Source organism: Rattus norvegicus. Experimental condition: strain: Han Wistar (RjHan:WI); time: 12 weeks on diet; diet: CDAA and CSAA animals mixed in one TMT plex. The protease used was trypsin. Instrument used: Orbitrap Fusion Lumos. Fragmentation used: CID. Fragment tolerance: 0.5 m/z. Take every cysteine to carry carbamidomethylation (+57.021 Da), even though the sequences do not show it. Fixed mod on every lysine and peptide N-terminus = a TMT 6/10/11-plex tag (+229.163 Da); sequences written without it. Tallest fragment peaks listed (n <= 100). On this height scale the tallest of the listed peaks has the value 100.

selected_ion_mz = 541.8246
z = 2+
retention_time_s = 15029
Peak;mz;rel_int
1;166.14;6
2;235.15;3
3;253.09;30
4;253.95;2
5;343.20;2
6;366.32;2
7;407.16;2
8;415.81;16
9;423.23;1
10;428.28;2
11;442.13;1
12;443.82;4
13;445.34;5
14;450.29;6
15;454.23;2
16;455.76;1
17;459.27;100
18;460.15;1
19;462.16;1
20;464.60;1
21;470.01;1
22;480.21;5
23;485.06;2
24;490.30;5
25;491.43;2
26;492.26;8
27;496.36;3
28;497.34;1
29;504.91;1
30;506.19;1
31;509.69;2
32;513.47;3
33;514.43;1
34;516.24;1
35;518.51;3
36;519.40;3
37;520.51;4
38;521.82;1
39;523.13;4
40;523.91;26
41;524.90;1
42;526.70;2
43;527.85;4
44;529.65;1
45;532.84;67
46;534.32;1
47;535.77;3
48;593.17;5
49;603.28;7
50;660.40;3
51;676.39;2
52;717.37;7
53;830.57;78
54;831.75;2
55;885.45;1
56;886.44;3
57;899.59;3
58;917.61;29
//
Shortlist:
#1 LFIGGLSF | fair, 75%
#2 LFLGGLSF | speculative, 20%
The sequence fits with Ile and with Leu.
Interpreted peaks for the first candidate: {"166.14": "y1", "235.15": "y2-H2O", "253.09": "y2", "343.20": "b1", "480.21": "y5", "490.30": "b2", "491.43": "b2 13C", "532.84": "precursor-H2O++", "593.17": "y6", "603.28": "b3", "660.40": "b4", "717.37": "b5", "830.57": "b6", "831.75": "b6 13C", "899.59": "b7-H2O", "917.61": "b7"}